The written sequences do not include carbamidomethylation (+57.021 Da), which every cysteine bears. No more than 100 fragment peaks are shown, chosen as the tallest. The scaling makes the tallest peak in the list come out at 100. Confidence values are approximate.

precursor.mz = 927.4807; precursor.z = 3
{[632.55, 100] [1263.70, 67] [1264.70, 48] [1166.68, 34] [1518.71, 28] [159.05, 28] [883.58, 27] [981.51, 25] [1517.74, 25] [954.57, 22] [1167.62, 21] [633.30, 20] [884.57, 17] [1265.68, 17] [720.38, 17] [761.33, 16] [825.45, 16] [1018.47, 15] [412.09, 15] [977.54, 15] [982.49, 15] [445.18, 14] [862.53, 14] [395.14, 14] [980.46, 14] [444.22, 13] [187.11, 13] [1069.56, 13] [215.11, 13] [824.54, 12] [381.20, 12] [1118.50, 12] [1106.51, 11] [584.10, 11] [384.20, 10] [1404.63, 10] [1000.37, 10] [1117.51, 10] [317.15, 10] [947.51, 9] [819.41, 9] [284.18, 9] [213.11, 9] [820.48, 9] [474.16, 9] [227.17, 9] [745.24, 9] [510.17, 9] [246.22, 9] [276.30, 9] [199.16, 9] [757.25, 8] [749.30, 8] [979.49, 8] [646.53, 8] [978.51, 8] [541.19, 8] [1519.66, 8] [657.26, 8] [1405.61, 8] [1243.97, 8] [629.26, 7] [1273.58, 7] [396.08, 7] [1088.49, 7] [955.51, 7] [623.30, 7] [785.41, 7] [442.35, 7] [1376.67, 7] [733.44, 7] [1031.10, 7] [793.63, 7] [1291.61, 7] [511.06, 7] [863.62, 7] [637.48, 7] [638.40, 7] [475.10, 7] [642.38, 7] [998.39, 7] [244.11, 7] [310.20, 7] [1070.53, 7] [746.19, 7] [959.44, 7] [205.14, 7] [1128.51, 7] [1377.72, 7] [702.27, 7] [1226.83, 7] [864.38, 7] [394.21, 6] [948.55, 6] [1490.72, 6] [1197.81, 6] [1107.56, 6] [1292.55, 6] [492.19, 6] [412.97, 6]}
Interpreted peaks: 246.22 -> y2 +VK | 317.15 -> y3 +A | 445.18 -> y4 +Q | 883.58 -> y8 | 442.35 -> y8^2 | 954.57 -> y9 +A | 1069.56 -> y10 +D | 1166.68 -> y11 +P | 584.10 -> y11^2 | 1263.70 -> y12 +P | 632.55 -> y12^2 | 412.09 -> b3 +(-17.03)-QNW | 541.19 -> b4 +E | 757.25 -> b6 +DT | 1000.37 -> b8 +KD | 1128.51 -> b9 +K | 1291.61 -> b10 +Y | 646.53 -> b10^2 | 1404.63 -> b11 +L | 1517.74 -> b12 +L | 394.21 -> b3-18 | 395.14 -> b3-17 | 1273.58 -> b10-18 | 384.20 -> a3 | 159.05 -> imm(W) | 884.57 -> y8+i | 955.51 -> y9+i | 1070.53 -> y10+i | 1167.62 -> y11+i | 1264.70 -> y12+i | 1292.55 -> b10+i | 1405.61 -> b11+i | 1518.71 -> b12+i
Candidate sequences:
1. (-17.03)-QNWEDTKDKYLLPPDAPELVQAVK | 0.99
Matched intensity: 49%
Backbone bonds with an ion: 15 of 23
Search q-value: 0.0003
Protein match: Nebulin (NEB, P20929)
Measured neutral mass: 2779.420 Da

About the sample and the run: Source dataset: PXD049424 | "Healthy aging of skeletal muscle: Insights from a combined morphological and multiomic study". Material from Homo sapiens was analysed. Conditions of this sample: material: skeletal muscle biopsy; clinical group: healthy (no neuromuscular disorder); extract: whole tissue protein lysate, tryptic digest. Proteins were subjected to digestion with trypsin. Measured on Orbitrap Fusion Lumos (HCD). Fragments were measured at unit resolution, so match them within 0.5 m/z.